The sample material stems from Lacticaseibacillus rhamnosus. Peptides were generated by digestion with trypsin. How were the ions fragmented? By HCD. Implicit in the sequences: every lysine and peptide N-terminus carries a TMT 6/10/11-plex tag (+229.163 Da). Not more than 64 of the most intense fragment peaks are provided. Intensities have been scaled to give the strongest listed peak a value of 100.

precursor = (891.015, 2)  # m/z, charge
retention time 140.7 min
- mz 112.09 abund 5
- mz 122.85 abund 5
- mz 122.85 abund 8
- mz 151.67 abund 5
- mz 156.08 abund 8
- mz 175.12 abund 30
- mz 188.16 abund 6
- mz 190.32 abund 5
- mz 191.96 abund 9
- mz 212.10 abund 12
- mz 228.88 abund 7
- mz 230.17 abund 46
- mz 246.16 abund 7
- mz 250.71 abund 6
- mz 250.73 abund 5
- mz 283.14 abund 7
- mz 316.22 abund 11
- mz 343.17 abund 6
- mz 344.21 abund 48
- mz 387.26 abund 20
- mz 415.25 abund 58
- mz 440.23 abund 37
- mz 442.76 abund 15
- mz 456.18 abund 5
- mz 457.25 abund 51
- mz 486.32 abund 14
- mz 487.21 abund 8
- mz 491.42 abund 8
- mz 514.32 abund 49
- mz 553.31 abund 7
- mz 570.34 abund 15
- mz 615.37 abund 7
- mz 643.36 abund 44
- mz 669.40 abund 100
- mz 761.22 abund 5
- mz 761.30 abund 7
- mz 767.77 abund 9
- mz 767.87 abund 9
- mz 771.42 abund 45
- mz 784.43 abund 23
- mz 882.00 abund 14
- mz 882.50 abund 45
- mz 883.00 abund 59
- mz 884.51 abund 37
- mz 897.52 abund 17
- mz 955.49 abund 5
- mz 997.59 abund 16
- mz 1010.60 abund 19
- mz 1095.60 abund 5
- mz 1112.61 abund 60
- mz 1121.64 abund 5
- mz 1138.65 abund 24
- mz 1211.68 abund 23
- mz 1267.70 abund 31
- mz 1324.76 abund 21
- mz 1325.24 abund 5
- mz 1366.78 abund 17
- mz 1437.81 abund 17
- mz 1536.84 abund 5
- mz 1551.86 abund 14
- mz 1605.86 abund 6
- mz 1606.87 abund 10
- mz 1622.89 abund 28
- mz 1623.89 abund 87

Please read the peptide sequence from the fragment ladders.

The precursor at m/z 891.015, charge 2+, has a neutral mass of 1780.015 Da.

The y ions, taken from the C-terminus, build up from water plus a proton (19.018):
y1 175.12: +156.10 = R
y2 246.16: +71.04 = A
y4 457.25: +211.09 = a gap, perhaps N + P
y5 570.34: +113.09 = L/I
y6 669.40: +99.06 = V
y7 784.43: +115.03 = D
y8 897.52: +113.09 = L/I
y9 1010.60: +113.08 = L/I
y10 1138.65: +128.05 = Q
y11 1267.70: +129.05 = E
y12 1366.78: +99.08 = V
y13 1437.81: +71.03 = A
Remaining mass between the last y ion and MH+: 343.21 = N with the terminal +229.16

Take a proton (1.007) as the start and read the b series from the N-terminus:
b1 344.21: +343.20 = N with the terminal +229.16
b2 415.25: +71.04 = A
b3 514.32: +99.07 = V
b4 643.36: +129.04 = E
b5 771.42: +128.06 = Q
b6 884.51: +113.09 = L/I
b7 997.59: +113.08 = L/I
b8 1112.61: +115.02 = D
b9 1211.68: +99.07 = V
b10 1324.76: +113.08 = L/I

Partial sequence: NAVEQLLDVL(211.09 Da)AR. Any L could be I.

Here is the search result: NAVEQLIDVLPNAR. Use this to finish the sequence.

211.09 = PN (calculated 211.096)
Whole peptide: calculated 1780.005 Da, measured 1780.015.

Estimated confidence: secure
Explained peaks: 112.09: immonium R-NH3; 175.12: y1; 212.10: int PN; 230.17: whole tag; 246.16: y2; 283.14: int PNA; 316.22: a1; 343.17: y3-NH3; 344.21: b1; 387.26: a2; 415.25: b2; 440.23: y4-NH3; 457.25: y4; 486.32: a3; 514.32: b3; 553.31: y5-NH3; 570.34: y5; 615.37: a4; 643.36: b4; 669.40: y6; 771.42: b5; 784.43: y7; 882.00: precursor-H2O++; 882.50: precursor-NH3++; 883.00: precursor-NH3++ M+1; 884.51: b6; 897.52: y8; 997.59: b7; 1010.60: y9; 1112.61: b8; 1121.64: y10-NH3; 1138.65: y10; 1211.68: b9; 1267.70: y11; 1324.76: b10; 1366.78: y12; 1437.81: y13